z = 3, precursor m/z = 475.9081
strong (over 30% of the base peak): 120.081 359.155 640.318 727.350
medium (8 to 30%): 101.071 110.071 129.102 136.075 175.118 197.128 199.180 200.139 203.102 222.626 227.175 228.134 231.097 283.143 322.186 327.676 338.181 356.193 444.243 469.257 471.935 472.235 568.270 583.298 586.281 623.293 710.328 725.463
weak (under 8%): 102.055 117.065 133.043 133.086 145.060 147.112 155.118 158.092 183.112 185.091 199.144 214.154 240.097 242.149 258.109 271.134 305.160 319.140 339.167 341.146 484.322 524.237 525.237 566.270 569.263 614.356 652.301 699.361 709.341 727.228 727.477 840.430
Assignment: TEQINISGNFFR
Reliability: 99%
Close rivals: -
Modified residues: none
Calculated monoisotopic mass: 1424.7048 Da
Bonds covered: 10 of 11
From protein: Large ribosomal subunit protein uL13 (NEZAVI_LOCUS10920, A0A9P0MSU1)
Position in protein: 40-51
Precursor neutral mass: 1424.702 Da
Explained peaks: imm(Q) 101.071; imm(E) 102.055; internal-SG-CO 117.065; imm(F) 120.081; internal-SG 145.060; y1-NH3 158.092; y1 175.118; internal-IN-CO 200.139; a2 203.102; internal-QI-CO 214.154; internal-IN 228.134; b2 231.097; internal-EQ-H2O 240.097; internal-QI 242.149; internal-EQ 258.109; y2-NH3 305.160; internal-GNF 319.140; y2 322.186; b3-H2O 341.146; internal-QIN 356.193; b3 359.155; a4 444.243; y3 469.257; b4 472.235; y4-NH3 566.270; b5-H2O 568.270; y4 583.298; b5 586.281; y5-NH3 623.293; y5 640.318; b6 699.361; y6-H2O 709.341; y6-NH3 710.328; y6 727.350; y7 840.430

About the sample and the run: The origin of the sample is Nezara viridula. Conditions of this sample: material: salivary glands; sex and stage: mature female; extract: soluble protein extract, trypsin digest. Digest: trypsin. Instrument | Q Exactive Plus.